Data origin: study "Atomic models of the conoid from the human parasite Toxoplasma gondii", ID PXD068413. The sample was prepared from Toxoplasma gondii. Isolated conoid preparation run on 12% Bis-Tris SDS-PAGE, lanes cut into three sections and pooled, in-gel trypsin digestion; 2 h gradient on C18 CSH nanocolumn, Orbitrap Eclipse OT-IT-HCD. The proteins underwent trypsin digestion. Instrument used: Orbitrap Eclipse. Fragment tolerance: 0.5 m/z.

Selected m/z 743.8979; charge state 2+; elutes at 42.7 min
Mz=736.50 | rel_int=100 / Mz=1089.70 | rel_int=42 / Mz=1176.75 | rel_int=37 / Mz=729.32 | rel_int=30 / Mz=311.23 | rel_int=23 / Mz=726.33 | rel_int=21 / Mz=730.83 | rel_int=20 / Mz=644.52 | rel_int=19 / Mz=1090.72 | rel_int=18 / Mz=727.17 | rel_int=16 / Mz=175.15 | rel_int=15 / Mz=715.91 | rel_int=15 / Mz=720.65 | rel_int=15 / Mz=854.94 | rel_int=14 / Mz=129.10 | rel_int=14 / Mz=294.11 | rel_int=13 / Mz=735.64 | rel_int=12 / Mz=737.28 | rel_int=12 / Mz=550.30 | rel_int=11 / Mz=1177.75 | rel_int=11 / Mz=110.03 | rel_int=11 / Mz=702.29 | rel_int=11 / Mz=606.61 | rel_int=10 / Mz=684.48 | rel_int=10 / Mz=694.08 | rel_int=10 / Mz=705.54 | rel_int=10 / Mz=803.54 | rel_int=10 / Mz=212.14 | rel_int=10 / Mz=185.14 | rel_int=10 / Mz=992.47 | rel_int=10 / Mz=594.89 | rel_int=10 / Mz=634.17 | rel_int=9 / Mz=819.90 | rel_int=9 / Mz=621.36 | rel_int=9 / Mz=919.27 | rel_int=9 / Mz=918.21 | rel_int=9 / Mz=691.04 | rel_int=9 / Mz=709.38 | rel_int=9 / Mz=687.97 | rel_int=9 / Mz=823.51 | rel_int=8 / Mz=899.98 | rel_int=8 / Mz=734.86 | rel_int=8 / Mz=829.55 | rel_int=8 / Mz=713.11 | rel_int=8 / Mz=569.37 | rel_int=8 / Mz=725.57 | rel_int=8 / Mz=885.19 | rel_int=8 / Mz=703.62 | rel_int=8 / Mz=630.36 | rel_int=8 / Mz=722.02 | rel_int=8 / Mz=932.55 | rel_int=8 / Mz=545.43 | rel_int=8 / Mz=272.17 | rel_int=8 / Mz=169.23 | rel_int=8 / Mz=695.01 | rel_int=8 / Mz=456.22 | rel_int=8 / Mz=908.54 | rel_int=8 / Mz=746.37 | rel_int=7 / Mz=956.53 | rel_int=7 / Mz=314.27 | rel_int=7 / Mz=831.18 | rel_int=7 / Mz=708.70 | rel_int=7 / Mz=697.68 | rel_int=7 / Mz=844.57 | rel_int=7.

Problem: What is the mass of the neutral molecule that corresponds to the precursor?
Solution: 1485.781 Da; that is (m/z − 1.00728) times 2.

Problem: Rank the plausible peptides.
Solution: NPVSPSLQTSSLTR
Probability correct: 99%

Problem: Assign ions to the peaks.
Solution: 175.15 [y1] | 992.47 [y9] | 1089.70 [y10] | 1176.75 [y11] | 212.14 [b2] | 311.23 [b3] | 823.51 [b8] | 294.11 [b3-NH3] | 734.86 [precursor-H2O 2+] | 1090.72 [y10 13C] | 1177.75 [y11 13C]